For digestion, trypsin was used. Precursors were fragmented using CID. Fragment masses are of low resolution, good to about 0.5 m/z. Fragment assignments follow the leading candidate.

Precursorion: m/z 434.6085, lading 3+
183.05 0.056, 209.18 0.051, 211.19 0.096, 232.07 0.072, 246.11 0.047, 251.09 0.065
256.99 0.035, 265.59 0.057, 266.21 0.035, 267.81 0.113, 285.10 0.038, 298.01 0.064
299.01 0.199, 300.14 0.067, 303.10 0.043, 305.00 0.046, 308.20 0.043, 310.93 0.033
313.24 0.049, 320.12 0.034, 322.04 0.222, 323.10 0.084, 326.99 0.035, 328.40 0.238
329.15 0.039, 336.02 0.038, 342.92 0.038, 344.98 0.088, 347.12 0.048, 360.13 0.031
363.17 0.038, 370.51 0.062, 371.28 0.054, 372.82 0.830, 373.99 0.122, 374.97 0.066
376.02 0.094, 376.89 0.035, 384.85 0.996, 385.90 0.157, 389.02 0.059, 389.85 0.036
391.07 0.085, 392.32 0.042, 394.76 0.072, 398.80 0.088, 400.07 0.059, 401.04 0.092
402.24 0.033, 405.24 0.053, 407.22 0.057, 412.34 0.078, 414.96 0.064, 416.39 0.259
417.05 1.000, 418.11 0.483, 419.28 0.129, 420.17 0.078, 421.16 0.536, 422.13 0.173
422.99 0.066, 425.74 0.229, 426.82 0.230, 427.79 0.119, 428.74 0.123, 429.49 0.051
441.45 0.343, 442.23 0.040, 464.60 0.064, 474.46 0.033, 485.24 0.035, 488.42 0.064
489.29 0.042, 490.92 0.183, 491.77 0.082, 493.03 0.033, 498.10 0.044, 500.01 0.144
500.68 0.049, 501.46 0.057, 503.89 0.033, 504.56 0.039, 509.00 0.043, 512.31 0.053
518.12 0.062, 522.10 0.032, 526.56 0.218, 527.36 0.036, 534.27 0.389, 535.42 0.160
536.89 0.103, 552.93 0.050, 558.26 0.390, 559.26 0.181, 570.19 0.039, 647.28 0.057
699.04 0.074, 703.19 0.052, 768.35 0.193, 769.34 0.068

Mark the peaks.
y3²⁺ 211.19 | b2 251.09 | y4²⁺ 267.81 | y2 322.04 | b6²⁺ 328.40 | y6²⁺ 372.82 | b7²⁺ 384.85 | y3 421.16 | y3 iso1 422.13 | precursor-H2O³⁺ 428.74 | b8²⁺ 441.45 | b9²⁺ 490.92 | y9²⁺ 526.56 | y4 534.27 | y4 iso1 535.42 | b5 558.26 | b5 iso1 559.26 | y5 647.28 | b7 768.35 | b7 iso1 769.34

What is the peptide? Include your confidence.
LHPPLPLLVFR, 0.99

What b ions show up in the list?
b2, b5, b6, b7, b8 and b9.